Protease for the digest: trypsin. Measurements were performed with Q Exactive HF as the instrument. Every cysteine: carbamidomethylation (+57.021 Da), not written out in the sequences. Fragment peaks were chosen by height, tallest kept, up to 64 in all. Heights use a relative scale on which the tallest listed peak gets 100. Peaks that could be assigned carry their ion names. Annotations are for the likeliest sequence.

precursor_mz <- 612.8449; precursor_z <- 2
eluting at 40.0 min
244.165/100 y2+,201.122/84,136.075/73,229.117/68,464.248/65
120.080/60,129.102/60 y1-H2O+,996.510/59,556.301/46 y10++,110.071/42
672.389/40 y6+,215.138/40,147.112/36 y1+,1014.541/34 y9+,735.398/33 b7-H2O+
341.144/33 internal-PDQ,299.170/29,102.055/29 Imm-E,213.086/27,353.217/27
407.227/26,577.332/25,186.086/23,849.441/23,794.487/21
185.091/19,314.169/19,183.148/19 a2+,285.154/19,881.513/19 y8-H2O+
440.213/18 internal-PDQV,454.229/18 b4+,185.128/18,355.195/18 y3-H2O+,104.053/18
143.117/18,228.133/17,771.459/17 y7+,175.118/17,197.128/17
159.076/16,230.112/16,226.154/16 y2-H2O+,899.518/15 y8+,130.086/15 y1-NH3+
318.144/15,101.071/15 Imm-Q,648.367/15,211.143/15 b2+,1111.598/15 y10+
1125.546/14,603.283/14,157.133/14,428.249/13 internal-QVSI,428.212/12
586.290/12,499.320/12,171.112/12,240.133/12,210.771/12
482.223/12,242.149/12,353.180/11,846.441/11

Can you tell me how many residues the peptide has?
Number of residues: 11.

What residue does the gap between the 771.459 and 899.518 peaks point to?
The match is glutamine (Q): gap 128.059, residue mass 128.059.

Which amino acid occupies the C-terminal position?
Lysine (K).

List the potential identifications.
LPDQVSIVEPK
Estimated confidence: almost certain, 99%

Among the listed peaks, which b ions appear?
b2 and b4.

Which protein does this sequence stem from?
40S ribosomal protein S3 (LOC116301252, A0A6P8IHX1, Actinia tenebrosa), residues 204 to 214.

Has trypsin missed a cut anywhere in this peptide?
No site was missed.